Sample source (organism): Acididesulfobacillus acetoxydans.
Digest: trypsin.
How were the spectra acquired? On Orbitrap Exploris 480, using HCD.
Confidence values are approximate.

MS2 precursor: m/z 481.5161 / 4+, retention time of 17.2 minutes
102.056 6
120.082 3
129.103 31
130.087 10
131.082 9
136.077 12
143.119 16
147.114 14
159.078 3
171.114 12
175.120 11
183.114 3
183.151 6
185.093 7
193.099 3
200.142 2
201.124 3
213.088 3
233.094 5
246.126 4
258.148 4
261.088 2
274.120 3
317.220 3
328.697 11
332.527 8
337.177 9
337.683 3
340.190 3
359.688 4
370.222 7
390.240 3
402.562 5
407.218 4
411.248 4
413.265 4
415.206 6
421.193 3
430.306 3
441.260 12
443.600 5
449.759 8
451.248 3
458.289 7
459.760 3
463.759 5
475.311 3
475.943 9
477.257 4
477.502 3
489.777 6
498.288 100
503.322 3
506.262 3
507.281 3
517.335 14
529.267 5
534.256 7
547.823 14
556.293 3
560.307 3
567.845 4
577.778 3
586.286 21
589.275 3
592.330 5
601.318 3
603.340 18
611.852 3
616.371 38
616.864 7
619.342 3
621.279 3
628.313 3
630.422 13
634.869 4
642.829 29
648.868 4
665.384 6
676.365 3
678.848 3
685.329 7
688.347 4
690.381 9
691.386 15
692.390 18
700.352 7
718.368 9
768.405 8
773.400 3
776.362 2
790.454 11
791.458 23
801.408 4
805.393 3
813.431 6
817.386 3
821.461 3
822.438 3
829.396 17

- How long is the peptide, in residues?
  Its length is 17 residues.

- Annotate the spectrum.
  175.120 y(1) +R; 328.697 y(5)^2; 449.759 y(7)^2 +IE; 498.288 y(8)^2 +P; 332.527 y(8)^3; 547.823 y(9)^2 +V; 603.340 y(10)^2 +Q[Ammonia-loss]; 402.562 y(10)^3; 370.222 b(4); 441.260 b(5) +A; 718.368 b(7) +NY; 359.688 b(7)^2; 829.396 b(8) +Q[Ammonia-loss]; 415.206 b(8)^2; 768.405 y(6)-NH3; 489.777 y(8)-NH3^2; 676.365 y(11)-NH3^2; 120.082 b(2)-NH3^2; 700.352 b(7)-H2O; 413.265 a(5); 801.408 a(8); 477.257 parent-NH3^4; 340.190 int. PIE; 102.056 imm E; 136.077 imm Y

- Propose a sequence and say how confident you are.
  RVGGANYQ[Ammonia-loss]VPIEVRPER, 0.90

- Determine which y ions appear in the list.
  y1, y5, y7, y8, y9 and y10.

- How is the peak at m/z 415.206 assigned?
  m/z 415.206 is labelled b(8)^2, which refers to the first 8 residues (RVGGANYQ), charge 2+.

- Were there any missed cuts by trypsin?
  It contains 1, located after R1.